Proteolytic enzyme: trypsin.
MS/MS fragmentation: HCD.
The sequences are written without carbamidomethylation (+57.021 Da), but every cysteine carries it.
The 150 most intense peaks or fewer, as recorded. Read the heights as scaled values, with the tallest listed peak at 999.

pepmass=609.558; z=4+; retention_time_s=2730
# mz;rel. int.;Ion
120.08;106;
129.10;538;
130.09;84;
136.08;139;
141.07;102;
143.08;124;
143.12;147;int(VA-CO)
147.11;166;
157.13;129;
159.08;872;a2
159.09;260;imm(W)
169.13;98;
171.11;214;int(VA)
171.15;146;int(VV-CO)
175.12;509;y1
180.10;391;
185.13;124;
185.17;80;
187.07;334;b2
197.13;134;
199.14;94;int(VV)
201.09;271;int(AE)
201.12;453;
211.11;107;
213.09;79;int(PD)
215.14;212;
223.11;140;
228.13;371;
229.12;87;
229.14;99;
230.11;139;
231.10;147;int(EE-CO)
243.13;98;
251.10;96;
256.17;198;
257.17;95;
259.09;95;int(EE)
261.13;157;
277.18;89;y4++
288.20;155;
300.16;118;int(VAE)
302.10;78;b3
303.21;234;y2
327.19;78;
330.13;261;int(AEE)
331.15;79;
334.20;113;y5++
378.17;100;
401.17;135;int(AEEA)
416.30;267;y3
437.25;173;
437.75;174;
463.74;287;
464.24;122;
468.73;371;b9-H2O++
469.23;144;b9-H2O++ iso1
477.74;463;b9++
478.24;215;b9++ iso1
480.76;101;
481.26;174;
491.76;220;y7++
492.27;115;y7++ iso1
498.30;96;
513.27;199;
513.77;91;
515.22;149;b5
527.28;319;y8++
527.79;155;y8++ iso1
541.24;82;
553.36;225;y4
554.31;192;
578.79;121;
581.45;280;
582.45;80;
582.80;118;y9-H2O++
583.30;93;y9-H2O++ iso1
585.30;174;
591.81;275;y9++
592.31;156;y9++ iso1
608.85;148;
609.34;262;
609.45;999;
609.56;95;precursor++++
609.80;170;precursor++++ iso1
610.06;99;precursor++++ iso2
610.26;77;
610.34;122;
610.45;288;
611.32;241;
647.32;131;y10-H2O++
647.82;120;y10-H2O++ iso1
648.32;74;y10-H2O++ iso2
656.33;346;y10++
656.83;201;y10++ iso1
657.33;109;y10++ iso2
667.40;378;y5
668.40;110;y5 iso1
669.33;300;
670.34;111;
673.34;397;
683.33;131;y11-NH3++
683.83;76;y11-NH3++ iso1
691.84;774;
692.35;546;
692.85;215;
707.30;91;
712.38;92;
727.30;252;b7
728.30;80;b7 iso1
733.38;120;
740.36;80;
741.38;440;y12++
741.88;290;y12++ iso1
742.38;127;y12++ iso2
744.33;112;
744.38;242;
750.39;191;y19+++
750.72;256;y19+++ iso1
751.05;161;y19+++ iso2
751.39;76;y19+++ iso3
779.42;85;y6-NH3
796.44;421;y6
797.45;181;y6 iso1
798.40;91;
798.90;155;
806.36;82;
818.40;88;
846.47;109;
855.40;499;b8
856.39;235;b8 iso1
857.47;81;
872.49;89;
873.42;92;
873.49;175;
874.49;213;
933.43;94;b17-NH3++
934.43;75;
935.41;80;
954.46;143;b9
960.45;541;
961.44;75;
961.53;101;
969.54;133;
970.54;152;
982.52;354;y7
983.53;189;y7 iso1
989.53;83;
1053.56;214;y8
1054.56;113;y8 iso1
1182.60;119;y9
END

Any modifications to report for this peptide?
None.

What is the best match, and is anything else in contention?
DADGRPDKVVAEEAWENHLKR
Probability correct: 99%
Other candidates: none close

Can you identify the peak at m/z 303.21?
It is y2 at m/z 303.21: the last 2 residues (KR), charge 1+.

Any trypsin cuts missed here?
After K8 and K20; 2 in total.

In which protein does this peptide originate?
Ubiquitin carboxyl-terminal hydrolase 15 (USP15, Q9Y4E8), residues 409 to 429.

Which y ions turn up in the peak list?
y1, y2, y3, y4, y5, y6, y7, y8, y9, y10, y12 and y19.